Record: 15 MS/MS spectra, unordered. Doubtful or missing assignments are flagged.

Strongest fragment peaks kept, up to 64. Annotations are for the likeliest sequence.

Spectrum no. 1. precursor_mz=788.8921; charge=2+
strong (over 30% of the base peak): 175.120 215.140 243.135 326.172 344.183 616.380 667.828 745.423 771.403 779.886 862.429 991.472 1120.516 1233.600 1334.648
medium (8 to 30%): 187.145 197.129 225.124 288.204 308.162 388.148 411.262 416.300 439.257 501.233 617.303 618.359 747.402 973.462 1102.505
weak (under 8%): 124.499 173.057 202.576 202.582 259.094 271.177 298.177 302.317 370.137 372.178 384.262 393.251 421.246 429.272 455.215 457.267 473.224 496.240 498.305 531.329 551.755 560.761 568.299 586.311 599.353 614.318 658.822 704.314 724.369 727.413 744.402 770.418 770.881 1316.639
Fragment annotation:
175.120 y(1)
215.140 a(2)
225.124 b(2)-H2O
243.135 b(2)
259.094 int EE
271.177 y(2)-NH3
288.204 y(2)
326.172 b(3)-H2O
344.183 b(3)
372.178 int LEE
416.300 y(3)
429.272 a(4)
439.257 b(4)-H2O
457.267 b(4)
473.224 int TLEE
496.240 y(8)++
531.329 y(4)
551.755 y(9)-H2O++
560.761 y(9)++
568.299 b(5)-H2O
586.311 b(5)
617.303 y(10)++
618.359 y(5)
658.822 y(11)-H2O++
667.828 y(11)++
724.369 y(12)++
747.402 y(6)
779.886 precursor-H2O++
862.429 y(7)
973.462 y(8)-H2O
991.472 y(8)
1102.505 y(9)-H2O
1120.516 y(9)
1233.600 y(10)
1316.639 y(11)-H2O
1334.648 y(11)
Proposed sequence: ELTLEEDESDKIR
Confidence in the match: 0.99
Alternatives: -
Mass error: +4.3 ppm

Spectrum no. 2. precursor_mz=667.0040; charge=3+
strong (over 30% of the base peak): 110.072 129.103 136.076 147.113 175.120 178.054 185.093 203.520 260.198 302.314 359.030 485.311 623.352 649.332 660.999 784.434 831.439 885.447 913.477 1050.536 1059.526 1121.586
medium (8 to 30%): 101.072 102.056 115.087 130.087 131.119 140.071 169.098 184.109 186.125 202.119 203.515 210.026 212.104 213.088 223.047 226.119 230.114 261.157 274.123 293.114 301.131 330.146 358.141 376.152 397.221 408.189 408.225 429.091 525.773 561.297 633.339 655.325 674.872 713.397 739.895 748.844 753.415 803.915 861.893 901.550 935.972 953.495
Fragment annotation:
101.072 a(1)
102.056 Imm-E
110.072 Imm-H
129.103 y(1)-H2O
130.087 y(1)-NH3
136.076 Imm-Y
147.113 y(1)
202.119 a(2)
212.104 b(2)-H2O
213.088 b(2)-NH3
226.119 int PQ
230.114 b(2)
260.198 y(2)
293.114 int YE
376.152 b(3)-NH3
485.311 y(4)
525.773 y(9)++
660.999 precursor-H2O+++
674.872 y(12)++
713.397 y(6)
748.844 b(13)-H2O++
784.434 y(7)
803.915 y(14)++
861.893 b(15)-NH3++
885.447 y(15)++
913.477 y(8)
935.972 y(16)++
1050.536 y(9)
Proposed sequence: QTYEEGLKHEANNPQLK
Confidence in the match: 0.99
Alternatives: -
Mass error: +4.7 ppm

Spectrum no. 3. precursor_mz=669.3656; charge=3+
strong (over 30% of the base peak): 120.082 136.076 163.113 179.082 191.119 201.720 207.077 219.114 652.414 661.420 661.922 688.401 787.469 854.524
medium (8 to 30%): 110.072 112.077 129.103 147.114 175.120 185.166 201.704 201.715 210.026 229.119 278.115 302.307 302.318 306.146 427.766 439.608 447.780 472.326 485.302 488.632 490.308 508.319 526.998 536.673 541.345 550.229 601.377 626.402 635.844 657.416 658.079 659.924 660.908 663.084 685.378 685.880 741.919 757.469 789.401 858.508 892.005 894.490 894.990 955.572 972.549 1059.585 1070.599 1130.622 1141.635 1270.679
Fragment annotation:
120.082 Imm-F
129.103 y(1)-H2O
147.114 y(1)
191.119 a(2)
219.114 b(2)
306.146 int FTG
427.766 y(8)++
601.377 y(5)
635.844 y(12)++
685.378 y(13)++
685.880 y(13)++ isotope
741.919 y(14)++
757.469 y(7)
854.524 y(8)
894.490 y(17)++
894.990 y(17)++ isotope
955.572 y(9)
1070.599 y(10)
1141.635 y(11)
1270.679 y(12)
Proposed sequence: AFTGFIVEADTPGVQIGRK
Confidence in the match: 0.99
Alternatives: -
Mass error: +5.8 ppm

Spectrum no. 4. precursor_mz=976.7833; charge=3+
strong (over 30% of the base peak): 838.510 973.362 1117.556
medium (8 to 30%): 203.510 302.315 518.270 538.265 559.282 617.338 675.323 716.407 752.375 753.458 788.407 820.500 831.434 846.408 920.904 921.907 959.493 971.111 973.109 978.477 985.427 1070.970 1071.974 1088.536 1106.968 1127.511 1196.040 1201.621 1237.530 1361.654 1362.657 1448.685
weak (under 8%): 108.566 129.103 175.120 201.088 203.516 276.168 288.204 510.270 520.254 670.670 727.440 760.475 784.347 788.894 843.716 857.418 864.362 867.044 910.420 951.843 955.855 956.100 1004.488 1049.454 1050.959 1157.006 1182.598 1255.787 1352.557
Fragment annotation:
175.120 y(1)
201.088 b(2)
276.168 y(2)
510.270 a(5)
518.270 y(4)
520.254 b(5)-H2O
538.265 b(5)
617.338 y(5)
675.323 b(6)
716.407 y(6)
784.347 b(14)++
788.407 b(7)
788.894 y(13)++
831.434 y(7)
846.408 y(14)++
864.362 b(15)++
920.904 b(16)++
959.493 y(8)
971.111 precursor-NH3+++
985.427 b(17)++
1049.454 b(18)++
1070.970 y(18)++
1088.536 y(9)
1106.968 b(19)++
1127.511 y(19)++
1196.040 y(20)++
1201.621 y(10)
1237.530 b(11)
1352.557 b(12)
1361.654 y(11)
1362.657 y(11) isotope
1448.685 y(12)
Proposed sequence: AEISHHISSC(+57.02)DDKSC(+57.02)IEQDVVNQTR
Confidence in the match: 0.99
Alternatives: -
Mass error: +4.9 ppm

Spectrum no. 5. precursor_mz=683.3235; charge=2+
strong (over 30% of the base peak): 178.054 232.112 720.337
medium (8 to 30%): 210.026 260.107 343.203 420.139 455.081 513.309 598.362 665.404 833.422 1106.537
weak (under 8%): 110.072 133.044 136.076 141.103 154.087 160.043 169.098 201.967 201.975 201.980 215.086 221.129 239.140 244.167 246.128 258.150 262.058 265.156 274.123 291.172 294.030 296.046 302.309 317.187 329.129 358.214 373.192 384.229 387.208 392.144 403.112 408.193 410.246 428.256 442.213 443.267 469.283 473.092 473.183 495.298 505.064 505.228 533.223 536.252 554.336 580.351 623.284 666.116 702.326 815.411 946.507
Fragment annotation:
133.044 a(1)
232.112 a(2)
260.107 b(2)
373.192 int VC(+57.02)L
387.208 int C(+57.02)LL
392.144 a(3)
408.193 y(3)
420.139 b(3)
473.183 int PSQC(+57.02)
505.228 a(4)
533.223 b(4)
536.252 y(4)
623.284 y(5)
702.326 y(6)-H2O
720.337 y(6)
815.411 y(7)-H2O
833.422 y(7)
946.507 y(8)
1106.537 y(9)
Proposed sequence: C(+57.02)VC(+57.02)LLPSQC(+57.02)TK
Confidence in the match: 0.99
Alternatives: -
Mass error: +5.4 ppm

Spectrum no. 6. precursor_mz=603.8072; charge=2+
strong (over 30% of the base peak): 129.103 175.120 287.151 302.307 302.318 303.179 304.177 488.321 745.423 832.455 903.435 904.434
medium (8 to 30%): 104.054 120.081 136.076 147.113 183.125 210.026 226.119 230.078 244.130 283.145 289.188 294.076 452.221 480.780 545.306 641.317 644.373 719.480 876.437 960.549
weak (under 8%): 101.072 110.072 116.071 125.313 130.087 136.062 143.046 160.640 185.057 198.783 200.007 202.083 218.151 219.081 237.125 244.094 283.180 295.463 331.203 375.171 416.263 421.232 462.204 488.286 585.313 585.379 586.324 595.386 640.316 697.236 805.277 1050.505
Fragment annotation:
101.072 Imm-Q
120.081 Imm-F
136.076 Imm-Y
175.120 y(1)
287.151 b(2)-NH3
303.179 y(2)
304.177 b(2)
452.221 y(8)++
876.437 a(8)
903.435 y(8)
904.434 b(8)
Proposed sequence: FRPGPGYEQR
Confidence in the match: 0.85
Alternatives: -
Mass error: +4.7 ppm

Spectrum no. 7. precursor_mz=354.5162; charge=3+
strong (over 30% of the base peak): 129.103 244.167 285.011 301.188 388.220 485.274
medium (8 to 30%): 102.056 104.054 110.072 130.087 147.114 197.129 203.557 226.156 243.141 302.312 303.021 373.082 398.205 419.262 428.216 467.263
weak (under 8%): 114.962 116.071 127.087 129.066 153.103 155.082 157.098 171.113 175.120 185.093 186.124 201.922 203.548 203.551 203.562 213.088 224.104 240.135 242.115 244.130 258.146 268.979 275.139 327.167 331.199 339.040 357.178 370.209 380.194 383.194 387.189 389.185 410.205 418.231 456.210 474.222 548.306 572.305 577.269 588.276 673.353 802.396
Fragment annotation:
102.056 Imm-E
104.054 Imm-M
127.087 int GP-CO
129.103 y(1)-H2O
130.087 y(1)-NH3
147.114 y(1)
155.082 int GP
157.098 int SP-CO
185.093 int SP
224.104 int PSG-H2O
226.156 y(2)-H2O
240.135 int KE-H2O
242.115 int PSG
243.141 y(5)++
244.167 y(2)
258.146 int KE
301.188 y(3)
370.209 y(4)-H2O
388.220 y(4)
389.185 b(3)
467.263 y(5)-H2O
485.274 y(5)
572.305 y(6)
577.269 b(5)
673.353 y(7)
802.396 y(8)
Proposed sequence: MKETSPSGPK
Confidence in the match: 0.99
Alternatives: -
Mass error: +4.2 ppm

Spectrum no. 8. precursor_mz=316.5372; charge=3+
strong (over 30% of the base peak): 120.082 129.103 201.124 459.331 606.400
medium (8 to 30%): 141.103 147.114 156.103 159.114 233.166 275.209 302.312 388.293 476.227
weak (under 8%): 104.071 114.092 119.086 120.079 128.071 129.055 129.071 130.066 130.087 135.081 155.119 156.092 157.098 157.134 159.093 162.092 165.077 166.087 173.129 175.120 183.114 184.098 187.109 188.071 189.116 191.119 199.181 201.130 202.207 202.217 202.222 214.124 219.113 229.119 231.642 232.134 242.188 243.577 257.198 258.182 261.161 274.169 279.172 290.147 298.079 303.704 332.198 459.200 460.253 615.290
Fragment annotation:
120.082 Imm-F
129.103 y(1)-H2O
130.087 y(1)-NH3
147.114 y(1)
191.119 int FA-CO
201.124 a(2)
219.113 int FA
229.119 b(2)
233.166 int IF-CO
242.188 int IK
257.198 y(2)-H2O
258.182 y(2)-NH3
261.161 int IF
275.209 y(2)
303.704 y(5)++
332.198 int IFA
388.293 y(3)
459.331 y(4)
606.400 y(5)
Proposed sequence: DIIFAIKK
Confidence in the match: 0.99
Alternatives: -
Mass error: +4.9 ppm

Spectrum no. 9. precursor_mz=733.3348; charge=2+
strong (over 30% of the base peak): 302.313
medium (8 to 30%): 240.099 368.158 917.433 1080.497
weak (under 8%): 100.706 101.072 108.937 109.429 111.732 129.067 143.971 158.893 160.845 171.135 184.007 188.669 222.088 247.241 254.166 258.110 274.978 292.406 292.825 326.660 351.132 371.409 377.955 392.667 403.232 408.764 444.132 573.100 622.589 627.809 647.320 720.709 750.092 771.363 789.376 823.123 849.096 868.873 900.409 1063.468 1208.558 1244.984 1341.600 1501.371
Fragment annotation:
101.072 Imm-Q
240.099 b(2)-H2O
258.110 b(2)
368.158 b(3)-H2O
403.232 y(3)
771.363 y(6)-H2O
789.376 y(6)
900.409 y(7)-NH3
917.433 y(7)
1063.468 y(8)-NH3
1080.497 y(8)
1208.558 y(9)
Proposed sequence: EQQYQEEQQQK
Confidence in the match: 0.99
Alternatives: -
Mass error: +4.7 ppm

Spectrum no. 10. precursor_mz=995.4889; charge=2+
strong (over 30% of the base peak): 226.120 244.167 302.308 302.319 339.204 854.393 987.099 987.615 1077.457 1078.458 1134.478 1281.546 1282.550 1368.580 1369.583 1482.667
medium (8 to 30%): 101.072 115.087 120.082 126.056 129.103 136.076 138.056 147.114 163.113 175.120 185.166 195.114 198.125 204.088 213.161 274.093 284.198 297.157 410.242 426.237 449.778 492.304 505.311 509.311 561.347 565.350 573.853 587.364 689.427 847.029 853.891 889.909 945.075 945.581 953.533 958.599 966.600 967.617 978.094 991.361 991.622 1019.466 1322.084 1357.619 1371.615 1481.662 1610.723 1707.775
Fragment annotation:
101.072 Imm-Q
120.082 Imm-F
175.120 y(1)
185.166 a(2)
213.161 b(2)
284.198 b(3)
297.157 int APQ
339.204 int PQI
410.242 int LAPQ
426.237 int PQIS
509.311 b(5)
853.891 y(15)++
1077.457 y(9)
1078.458 y(9) isotope
1134.478 y(10)
1281.546 y(11)
1282.550 y(11) isotope
1368.580 y(12)
1369.583 y(12) isotope
1481.662 y(13)
1482.667 y(13) isotope
Proposed sequence: VLAPQISFGPEMASEEER
Confidence in the match: 0.90
Alternatives: -
Mass error: +6.0 ppm

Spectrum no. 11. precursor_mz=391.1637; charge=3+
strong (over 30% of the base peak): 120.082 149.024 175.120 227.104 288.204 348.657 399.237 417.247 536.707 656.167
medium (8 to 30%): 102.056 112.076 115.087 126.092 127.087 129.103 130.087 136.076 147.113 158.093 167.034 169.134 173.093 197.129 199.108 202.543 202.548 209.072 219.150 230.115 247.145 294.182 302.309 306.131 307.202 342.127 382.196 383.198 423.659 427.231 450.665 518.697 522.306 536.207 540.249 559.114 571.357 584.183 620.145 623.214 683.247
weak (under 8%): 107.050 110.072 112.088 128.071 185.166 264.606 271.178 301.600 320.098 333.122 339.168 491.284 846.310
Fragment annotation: no ion series assigned
Proposed sequence: unassigned

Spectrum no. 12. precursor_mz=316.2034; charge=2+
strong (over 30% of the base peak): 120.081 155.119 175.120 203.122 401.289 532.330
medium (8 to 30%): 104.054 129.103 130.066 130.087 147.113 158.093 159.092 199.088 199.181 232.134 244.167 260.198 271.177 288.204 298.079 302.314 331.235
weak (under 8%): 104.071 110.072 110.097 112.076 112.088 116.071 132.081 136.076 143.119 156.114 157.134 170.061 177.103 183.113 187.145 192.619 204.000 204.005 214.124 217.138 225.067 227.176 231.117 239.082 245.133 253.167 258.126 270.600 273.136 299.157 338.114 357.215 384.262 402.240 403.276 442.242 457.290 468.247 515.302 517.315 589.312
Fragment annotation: no ion series assigned
Proposed sequence: unknown

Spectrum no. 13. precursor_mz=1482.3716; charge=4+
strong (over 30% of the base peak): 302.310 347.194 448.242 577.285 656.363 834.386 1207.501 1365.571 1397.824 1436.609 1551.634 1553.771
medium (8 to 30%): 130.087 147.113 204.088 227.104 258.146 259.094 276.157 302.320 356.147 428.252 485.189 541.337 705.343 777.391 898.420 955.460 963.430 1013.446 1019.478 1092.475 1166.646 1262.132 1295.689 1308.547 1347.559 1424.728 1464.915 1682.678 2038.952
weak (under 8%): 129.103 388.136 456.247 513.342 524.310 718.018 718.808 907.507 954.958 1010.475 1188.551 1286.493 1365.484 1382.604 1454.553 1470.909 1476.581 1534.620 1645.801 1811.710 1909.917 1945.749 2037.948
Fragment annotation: no ion series assigned
Proposed sequence: no reliable match

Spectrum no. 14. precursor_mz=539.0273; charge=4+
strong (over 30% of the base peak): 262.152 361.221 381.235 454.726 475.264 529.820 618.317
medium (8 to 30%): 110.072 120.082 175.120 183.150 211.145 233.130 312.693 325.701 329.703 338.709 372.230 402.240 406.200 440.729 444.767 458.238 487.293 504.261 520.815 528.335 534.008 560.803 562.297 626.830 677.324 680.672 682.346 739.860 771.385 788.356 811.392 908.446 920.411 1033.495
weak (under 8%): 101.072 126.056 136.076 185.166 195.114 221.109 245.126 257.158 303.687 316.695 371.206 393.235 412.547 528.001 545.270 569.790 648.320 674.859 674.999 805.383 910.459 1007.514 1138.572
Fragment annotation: no ion series assigned
Proposed sequence: not identified

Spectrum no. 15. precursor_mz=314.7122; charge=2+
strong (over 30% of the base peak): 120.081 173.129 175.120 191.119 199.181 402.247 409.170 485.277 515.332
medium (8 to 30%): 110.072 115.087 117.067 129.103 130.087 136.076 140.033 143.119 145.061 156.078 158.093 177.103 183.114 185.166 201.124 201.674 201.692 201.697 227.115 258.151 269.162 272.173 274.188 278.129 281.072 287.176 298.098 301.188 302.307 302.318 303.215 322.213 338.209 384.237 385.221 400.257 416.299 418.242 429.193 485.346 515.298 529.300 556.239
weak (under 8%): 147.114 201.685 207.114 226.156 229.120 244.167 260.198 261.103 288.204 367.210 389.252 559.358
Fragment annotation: no ion series assigned
Proposed sequence: no reliable match

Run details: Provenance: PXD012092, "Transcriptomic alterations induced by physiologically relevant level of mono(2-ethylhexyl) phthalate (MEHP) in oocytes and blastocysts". Biological source: Bos taurus. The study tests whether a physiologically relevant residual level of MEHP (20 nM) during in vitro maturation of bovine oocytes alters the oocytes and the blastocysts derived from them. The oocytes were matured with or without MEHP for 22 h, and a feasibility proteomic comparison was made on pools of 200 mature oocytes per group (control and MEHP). Recorded for this sample: material: in vitro matured oocytes (pool of 200). The digest was prepared with trypsin. The mass spectrometer was Q Exactive.